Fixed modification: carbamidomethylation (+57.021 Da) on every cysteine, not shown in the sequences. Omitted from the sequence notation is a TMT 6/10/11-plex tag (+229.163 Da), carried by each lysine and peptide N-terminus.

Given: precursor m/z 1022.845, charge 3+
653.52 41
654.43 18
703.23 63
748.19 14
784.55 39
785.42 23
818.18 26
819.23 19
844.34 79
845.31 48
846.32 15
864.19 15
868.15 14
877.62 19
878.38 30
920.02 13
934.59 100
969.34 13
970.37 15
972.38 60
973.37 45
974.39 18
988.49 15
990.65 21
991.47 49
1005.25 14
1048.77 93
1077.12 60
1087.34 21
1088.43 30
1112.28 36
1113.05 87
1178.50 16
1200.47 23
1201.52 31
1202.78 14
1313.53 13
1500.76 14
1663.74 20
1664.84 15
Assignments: 844.34 (y7), 1087.34 (y10 +DGA), 1200.47 (y11 +L), 1313.53 (y12 +L), 818.18 (b5), 653.52 (b10 2+), 703.23 (b11 2+ +V), 784.55 (b12 2+ +Y), 877.62 (b13 2+ +W), 1112.28 (b18 2+), 972.38 (y9 or b7), 990.65 (b15 2+ or y17-H2O 2+), 845.31 (y7 iso1)
Suggested sequence: CEVEAPGPVHVYWLLDGAPVQDTER
Match probability: 0.90
Alternatives: n/a
PTMs: only the fixed ones
Matched intensity: 38%
Backbone bonds with an ion: 8 of 24
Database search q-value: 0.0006
Protein: Inactive tyrosine-protein kinase 7 (PTK7, Q13308)
Organism: Homo sapiens
Neutral mass: 3065.513 Da
Residues the ladder does not order: C1-A5, P6-H10, D16-A18, P19-R25

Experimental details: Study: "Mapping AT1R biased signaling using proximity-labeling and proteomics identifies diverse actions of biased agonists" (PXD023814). The sample comes from Homo sapiens. Recorded for this sample: material: cells (streptavidin-enriched proximity-labeled proteins); genotype: doxycycline-inducible AT1R-APEX overexpression; extract: biotin-streptavidin enrichment; method: TMT multiplexed labeling, Orbitrap. The protease used was trypsin. The data were collected using CID fragmentation. Fragments were measured at unit resolution, so match them within 0.5 m/z.